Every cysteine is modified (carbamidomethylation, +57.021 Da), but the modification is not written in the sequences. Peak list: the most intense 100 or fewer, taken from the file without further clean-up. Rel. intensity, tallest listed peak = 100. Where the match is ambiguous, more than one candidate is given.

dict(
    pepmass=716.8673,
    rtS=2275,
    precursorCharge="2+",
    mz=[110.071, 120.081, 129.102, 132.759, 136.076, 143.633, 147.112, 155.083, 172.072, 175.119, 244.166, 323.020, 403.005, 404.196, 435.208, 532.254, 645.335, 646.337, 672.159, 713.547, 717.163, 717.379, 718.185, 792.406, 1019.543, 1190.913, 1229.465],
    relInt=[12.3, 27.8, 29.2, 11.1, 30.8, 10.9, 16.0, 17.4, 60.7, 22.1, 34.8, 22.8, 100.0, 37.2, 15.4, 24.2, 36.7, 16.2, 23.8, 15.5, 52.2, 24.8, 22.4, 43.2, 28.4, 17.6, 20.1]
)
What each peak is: {"147.112": "y1 +K", "244.166": "y2 +P", "404.196": "y3 +C", "532.254": "y4 +Q", "645.335": "y5 +L", "792.406": "y6 +F", "1019.543": "y8 +NL", "172.072": "b2 +GN", "129.102": "y1-H2O", "120.081": "immonium F", "646.337": "y5 M+1"}
Peptide matches:
  GNLENLFLQCPK (confidence 0.99)
Modifications: only the fixed ones | Formula: C63H101N17O19S | Calculated monoisotopic mass: 1431.7180 Da | Bonds covered: 8 of 11 | Neutral mass: 1431.720 Da

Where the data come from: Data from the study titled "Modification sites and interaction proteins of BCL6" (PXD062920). The sample analysed here came from Homo sapiens. Experimental condition: material: BCL6 immunocomplex gel band; extract: BCL6 immunoprecipitation, in-gel trypsin digest; treatment: bait: BCL6. Digestion protease: trypsin. The fragmentation method was HCD, and the measurements were made on Orbitrap Fusion Lumos.